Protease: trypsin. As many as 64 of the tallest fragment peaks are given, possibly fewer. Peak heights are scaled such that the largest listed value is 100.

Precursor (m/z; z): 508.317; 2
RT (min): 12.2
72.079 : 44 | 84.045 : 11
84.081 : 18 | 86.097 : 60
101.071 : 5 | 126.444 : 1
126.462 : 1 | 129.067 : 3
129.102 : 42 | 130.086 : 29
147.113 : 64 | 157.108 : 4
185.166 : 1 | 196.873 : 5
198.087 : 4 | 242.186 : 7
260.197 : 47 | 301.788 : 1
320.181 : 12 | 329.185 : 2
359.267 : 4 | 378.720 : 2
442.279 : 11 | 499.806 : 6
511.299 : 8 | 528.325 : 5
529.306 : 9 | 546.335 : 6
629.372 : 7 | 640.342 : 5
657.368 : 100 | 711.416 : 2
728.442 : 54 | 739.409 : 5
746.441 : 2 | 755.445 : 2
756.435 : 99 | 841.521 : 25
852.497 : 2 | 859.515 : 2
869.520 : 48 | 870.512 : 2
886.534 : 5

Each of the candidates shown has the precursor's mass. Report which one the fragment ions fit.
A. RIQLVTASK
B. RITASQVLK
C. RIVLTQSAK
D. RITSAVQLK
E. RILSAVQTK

B (RITASQVLK). Matched b and y ions by option: 4 for A, 12 for B, 4 for C, 8 for D and 5 for E.

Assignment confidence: secure
Peak annotations: y1 147.113; y2 260.197; y3 359.267; y7 746.441; y8 859.515; b4 442.279; b5 529.306; b6 657.368; b6²⁺ 329.185; b7 756.435; b7²⁺ 378.720; b8 869.520; y1-H2O 129.102; y1-NH3 130.086; y2-H2O 242.186; y7-H2O 728.442; y8-H2O 841.521; b5-H2O 511.299; b6-NH3 640.342; b6-H2O²⁺ 320.181; b7-NH3 739.409; b8-NH3 852.497; a6 629.372; precursor-NH3²⁺ 499.806; imm V 72.079; imm Q-NH3 84.045; imm K-NH3 84.081; imm L/I 86.097; imm Q 101.071